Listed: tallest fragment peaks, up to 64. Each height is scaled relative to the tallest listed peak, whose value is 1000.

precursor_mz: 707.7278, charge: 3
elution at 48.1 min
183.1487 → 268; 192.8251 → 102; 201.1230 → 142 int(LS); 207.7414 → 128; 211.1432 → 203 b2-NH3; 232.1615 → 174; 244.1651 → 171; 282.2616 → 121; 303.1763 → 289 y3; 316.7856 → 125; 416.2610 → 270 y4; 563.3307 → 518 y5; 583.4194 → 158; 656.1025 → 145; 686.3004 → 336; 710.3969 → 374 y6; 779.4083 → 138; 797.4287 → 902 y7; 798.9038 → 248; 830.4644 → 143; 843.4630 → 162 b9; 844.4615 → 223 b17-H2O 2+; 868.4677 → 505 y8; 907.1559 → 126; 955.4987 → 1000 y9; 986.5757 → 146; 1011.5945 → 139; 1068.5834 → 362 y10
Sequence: VKEIGASSAPLLSASFFIGAR
Assignment confidence: fairly confident
Could also be: nothing close
Mods: none; Formula: C97H157N25O28; Precursor error: -0.7 ppm; Bonds covered: 9 of 20; Source protein: NADH-ubiquinone oxidoreductase (CTHT_0010950, G0S0R3); Organism: Chaetomium thermophilum; Residues the ladder does not order: V1-A9, P10-L11, G19-R21

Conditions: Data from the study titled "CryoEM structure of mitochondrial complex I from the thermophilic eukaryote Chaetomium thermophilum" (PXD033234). In terms of species, the sample is from Thermochaetoides thermophila. Sample conditions: material: purified mitochondrial complex I. Proteolytic enzyme: trypsin. Instrument used: Orbitrap Fusion Lumos. Fragmentation used: HCD.